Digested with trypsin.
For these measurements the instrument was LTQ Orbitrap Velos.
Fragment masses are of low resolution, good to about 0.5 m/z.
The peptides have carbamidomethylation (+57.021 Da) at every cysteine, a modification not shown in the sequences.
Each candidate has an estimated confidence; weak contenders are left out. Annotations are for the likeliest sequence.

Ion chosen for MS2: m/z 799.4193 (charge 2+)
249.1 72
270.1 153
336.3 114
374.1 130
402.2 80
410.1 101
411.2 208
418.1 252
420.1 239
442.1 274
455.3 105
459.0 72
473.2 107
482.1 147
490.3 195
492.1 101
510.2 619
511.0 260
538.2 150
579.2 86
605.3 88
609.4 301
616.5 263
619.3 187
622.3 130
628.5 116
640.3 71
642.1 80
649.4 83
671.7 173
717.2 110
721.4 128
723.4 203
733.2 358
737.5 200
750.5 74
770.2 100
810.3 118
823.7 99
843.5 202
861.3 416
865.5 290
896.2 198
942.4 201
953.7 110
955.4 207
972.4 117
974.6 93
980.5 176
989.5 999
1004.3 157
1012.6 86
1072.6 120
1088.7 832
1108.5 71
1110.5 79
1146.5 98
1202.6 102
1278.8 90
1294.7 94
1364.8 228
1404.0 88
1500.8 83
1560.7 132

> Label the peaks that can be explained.
y5 = 490.3 | y6 +E = 619.3 | y7 +N = 733.2 | y8 +Q = 861.3 | y9 +Q = 989.5 | y10 +V = 1088.7 | b5 = 510.2 | b6 +V = 609.4 | b7 +Q = 737.5 | b8 +Q = 865.5 | b10 +NE = 1108.5 | b13 +ANA = 1364.8 | y4-NH3 = 402.2 | y5-NH3 = 473.2 | y8-H2O = 843.5 | y9-NH3 = 972.4 | b5-H2O = 492.1

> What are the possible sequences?
VPAELVQQNEANASK
Probability: 99%
Alternative assignments: none found

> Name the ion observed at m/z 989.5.
The ion at m/z 989.5 is y9, corresponding to the last 9 residues (QQNEANASK), charge 1+.

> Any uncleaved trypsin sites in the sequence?
Missed sites: 0.

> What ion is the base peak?
The ion y9 accounts for m/z 989.5: the last 9 residues (QQNEANASK), charge 1+.